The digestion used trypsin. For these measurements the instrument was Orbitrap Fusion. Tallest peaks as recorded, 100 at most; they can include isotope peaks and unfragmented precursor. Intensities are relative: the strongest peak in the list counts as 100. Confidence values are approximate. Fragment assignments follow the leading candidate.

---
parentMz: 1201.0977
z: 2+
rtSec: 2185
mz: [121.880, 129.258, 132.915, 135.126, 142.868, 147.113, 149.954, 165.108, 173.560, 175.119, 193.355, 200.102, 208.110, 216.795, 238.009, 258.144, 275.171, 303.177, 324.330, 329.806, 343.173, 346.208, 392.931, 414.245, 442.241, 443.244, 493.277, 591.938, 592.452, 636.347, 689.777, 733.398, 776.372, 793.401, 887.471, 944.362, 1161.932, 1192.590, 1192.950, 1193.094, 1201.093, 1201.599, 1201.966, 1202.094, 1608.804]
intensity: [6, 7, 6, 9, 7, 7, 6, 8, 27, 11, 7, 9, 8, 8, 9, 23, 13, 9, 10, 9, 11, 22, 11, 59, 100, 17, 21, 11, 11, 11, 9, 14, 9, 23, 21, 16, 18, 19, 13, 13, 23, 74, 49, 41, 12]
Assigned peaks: 147.113 y1, 275.171 y2, 346.208 y3, 493.277 y4, 793.401 y6, 343.173 b3, 442.241 b4, 636.347 b6, 733.398 b7, 887.471 b9, 1608.804 b16, 258.144 y2-NH3, 776.372 y6-NH3, 414.245 a4, 1192.590 precursor-NH3 2+, 1201.093 precursor 2+, 200.102 int. AQ, 443.244 b4 iso1, 1193.094 precursor-NH3 2+ iso1
Putative peptide: ERGVPPPPGPPSEPVDWNFAQK
ID confidence: very likely, 90%
Lower-ranked matches: none
Monoisotopic mass: 2400.1862 Da
Share of listed intensity explained: 52%
Bonds covered: 10 of 21
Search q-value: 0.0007
Organism: Homo sapiens
Measured neutral mass: 2400.181 Da
Stretches of unproven order: E1-G3, P8-G9, P10-D16, W17-N18